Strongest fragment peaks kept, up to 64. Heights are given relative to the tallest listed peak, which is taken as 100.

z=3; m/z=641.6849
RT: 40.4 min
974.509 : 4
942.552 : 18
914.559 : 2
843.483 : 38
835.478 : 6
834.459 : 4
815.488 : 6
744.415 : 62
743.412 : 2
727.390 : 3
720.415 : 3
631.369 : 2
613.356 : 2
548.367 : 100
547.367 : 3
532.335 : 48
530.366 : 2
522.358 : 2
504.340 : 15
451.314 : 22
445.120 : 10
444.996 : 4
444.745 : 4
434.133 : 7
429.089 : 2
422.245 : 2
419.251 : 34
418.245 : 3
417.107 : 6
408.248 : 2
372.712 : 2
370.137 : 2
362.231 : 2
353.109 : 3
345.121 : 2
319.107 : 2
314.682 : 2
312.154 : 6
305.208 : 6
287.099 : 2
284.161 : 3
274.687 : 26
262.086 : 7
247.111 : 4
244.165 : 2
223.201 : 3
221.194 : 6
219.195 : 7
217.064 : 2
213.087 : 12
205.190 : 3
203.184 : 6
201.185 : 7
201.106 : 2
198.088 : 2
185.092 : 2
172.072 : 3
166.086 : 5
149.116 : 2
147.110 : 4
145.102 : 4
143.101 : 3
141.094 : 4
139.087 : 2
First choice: (itraq8)-NLPDVVM(ox)NGDPK(itraq8)
P(correct): 99%
Modified residues: an iTRAQ 8-plex tag on the N-terminus, oxidation on M7 and an iTRAQ 8-plex tag on K12 | Formula: C69[13C]14H139N21[15N]2O26S | Calculated mass: 1922.0393 Da | Precursor mass error: -3.3 ppm | Measured neutral mass: 1922.033 Da | Order not shown by the fragments: P3-D4, G9-D10
Annotation: 451.314: y1; 548.367: y2; 274.687: y2²⁺; 720.415: y4; 834.459: y5; 419.251: b1; 532.335: b2; 744.415: b4; 843.483: b5; 942.552: b6; 727.390: b4-NH3; 504.340: a2; 815.488: a5; 914.559: a6; 172.072: internal-NG; 185.092: internal-PD-CO; 213.087: internal-PD; 247.111: internal-VM(ox); 262.086: internal-M(ox)N; 287.099: internal-NGD; 312.154: internal-PDV; 319.107: internal-M(ox)NG; 434.133: internal-M(ox)NGD; 305.208: tag ion

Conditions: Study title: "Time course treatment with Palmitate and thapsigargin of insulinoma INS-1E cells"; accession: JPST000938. Source organism: Rattus rattus. Recorded for this sample: material: INS-1E insulinoma cells; strain: INS-1E. The proteins underwent trypsin digestion. MS/MS on LTQ Orbitrap Velos, fragmentation by HCD.